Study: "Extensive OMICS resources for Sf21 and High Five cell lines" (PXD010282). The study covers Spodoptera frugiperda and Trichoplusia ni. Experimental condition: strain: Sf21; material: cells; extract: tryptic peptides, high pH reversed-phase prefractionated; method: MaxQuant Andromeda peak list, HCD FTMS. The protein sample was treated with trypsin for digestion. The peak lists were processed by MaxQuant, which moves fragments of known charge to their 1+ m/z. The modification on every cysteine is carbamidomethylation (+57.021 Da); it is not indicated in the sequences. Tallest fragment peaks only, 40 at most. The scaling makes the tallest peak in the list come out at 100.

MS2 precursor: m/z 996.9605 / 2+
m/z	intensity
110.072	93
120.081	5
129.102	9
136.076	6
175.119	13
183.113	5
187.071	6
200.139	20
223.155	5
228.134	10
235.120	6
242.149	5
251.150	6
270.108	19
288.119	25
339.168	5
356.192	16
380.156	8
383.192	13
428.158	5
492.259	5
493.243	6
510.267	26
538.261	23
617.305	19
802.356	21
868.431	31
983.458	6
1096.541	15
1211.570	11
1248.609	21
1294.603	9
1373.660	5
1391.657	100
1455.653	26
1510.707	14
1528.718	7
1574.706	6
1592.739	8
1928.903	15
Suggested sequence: DATLHPM[Oxidation]DIDAYW[Dioxidation]LQR
Probability correct: 80%
Other candidates: something else, probability 20%
Fragment matches: imm H at 110.072; imm Y at 136.076; y1 at 175.119; b2 at 187.071; int(LH-CO) at 223.155; int(HP) at 235.120; int(LQ) at 242.149; int(LH) at 251.150; b3-H2O at 270.108; b3 at 288.119; b4-H2O at 383.192; a5 at 510.267; b5 at 538.261; b6-H2O at 617.305; y6 at 868.431; y7 at 983.458; y8 at 1096.541; y9 at 1211.570; y10-CH4SO at 1294.603; y11-CH4SO at 1391.657; y11 at 1455.653; y12-CH4SO at 1528.718; y12-H2O at 1574.706